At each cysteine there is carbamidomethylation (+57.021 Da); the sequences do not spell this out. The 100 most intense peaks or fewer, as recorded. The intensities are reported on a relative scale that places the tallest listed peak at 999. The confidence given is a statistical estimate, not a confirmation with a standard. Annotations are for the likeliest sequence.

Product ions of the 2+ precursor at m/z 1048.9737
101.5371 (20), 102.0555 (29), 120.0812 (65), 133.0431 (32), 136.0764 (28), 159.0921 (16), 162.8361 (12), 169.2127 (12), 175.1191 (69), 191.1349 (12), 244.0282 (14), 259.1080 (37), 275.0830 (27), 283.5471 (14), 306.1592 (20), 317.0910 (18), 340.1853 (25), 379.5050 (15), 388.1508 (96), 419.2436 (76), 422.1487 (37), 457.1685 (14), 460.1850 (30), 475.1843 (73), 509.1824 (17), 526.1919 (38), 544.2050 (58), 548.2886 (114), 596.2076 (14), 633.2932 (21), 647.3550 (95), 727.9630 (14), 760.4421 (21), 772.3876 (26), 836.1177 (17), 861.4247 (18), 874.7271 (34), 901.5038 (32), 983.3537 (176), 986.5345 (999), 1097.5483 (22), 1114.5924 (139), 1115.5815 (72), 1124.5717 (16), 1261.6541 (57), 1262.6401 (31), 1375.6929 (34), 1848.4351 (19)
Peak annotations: 175.12: y1 | 306.16: y2 | 419.24: y3 | 548.29: y4 | 647.36: y5 | 760.44: y6 | 986.53: y8 | 1114.59: y9 | 1261.65: y10 | 1375.69: y11 | 259.11: b2 | 388.15: b3 | 475.18: b4 | 983.35: b8 | 457.17: b4-H2O | 544.21: b5-H2O | 275.08: CN internal | 340.19: PEI internal | 422.15: CNF internal | 509.18: SCNF internal | 102.06: E immonium | 120.08: F immonium | 133.04: C(cam) immonium
Peptide: [-17.0265]-QFESSCNFQPEIVELMR (confident, 99%)
Mods: cyclisation to pyroglutamate on the N-terminus; Formula: C91H137N23O30S2; Monoisotopic mass: 2095.9343 Da; Precursor mass error: -0.7 ppm; Share of listed intensity explained: 80%; Backbone bonds with an ion: 13 of 16; Observed mass: 2095.933 Da

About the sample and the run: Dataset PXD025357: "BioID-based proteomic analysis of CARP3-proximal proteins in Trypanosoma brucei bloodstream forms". The sample was prepared from Trypanosoma brucei. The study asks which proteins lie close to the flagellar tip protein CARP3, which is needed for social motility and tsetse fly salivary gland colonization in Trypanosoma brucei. Sample conditions: material: cells; time: bloodstream form. The protease used was trypsin. Acquisition instrument: Q Exactive. Fragment peaks have been charge-reduced to 1+ wherever their charge could be determined.